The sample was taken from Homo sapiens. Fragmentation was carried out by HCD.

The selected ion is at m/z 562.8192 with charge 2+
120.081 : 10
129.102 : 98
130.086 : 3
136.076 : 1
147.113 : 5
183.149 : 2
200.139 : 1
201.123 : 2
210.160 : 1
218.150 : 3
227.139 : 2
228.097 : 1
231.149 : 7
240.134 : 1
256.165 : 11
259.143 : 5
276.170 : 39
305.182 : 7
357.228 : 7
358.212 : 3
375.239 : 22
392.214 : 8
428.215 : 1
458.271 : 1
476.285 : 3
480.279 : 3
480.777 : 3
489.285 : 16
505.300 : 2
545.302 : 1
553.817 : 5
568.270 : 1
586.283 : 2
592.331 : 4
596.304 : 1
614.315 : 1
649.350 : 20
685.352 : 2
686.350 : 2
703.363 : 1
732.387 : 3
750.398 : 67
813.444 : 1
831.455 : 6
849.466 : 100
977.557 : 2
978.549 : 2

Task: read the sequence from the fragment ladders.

The neutral mass is 1123.624 Da for the 2+ precursor at m/z 562.8192.

The y series goes from the C-terminus, and its starting value is water plus a proton (19.018):
y1 147.113: +128.095 = K
y2 218.150: +71.037 = A
y3 305.182: +87.032 = S
y4 392.214: +87.032 = S
y5 505.300: +113.086 = L/I
y6 592.331: +87.031 = S
y7 649.350: +57.019 = G
y8 750.398: +101.048 = T
y9 849.466: +99.068 = V
y10 977.557: +128.091 = K
Delta mass, final y ion to intact peptide (MH+): 147.07 = F

For the b series, read from the N-terminus and start from a proton (1.007):
b2 276.170: +275.163 = a gap, perhaps F + K
b3 375.239: +99.069 = V
b4 476.285: +101.046 = T

Sequence matched: FKVTGSLSSAK (theoretical mass 1123.624 Da). The steps do not tell L from I, so the letters chosen there are not shown by the ladders.

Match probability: 99%
Assigned peaks: 849.466 (y9); 129.102 (y1-H2O); 750.398 (y8); 276.170 (b2); 375.239 (b3); 649.350 (y7); 489.285 (y10²⁺); 120.081 (imm. F); 392.214 (y4); 357.228 (b3-H2O); 305.182 (y3); 831.455 (y9-H2O); 147.113 (y1); 259.143 (b2-NH3); 553.817 (p-H2O²⁺); 592.331 (y6); 218.150 (y2); 732.387 (y8-H2O); 130.086 (y1-NH3); 476.285 (b4); 480.279 (y10-H2O²⁺); 358.212 (b3-NH3); 505.300 (y5); 201.123 (y2-NH3); 977.557 (y10); 458.271 (b4-H2O); 200.139 (y2-H2O)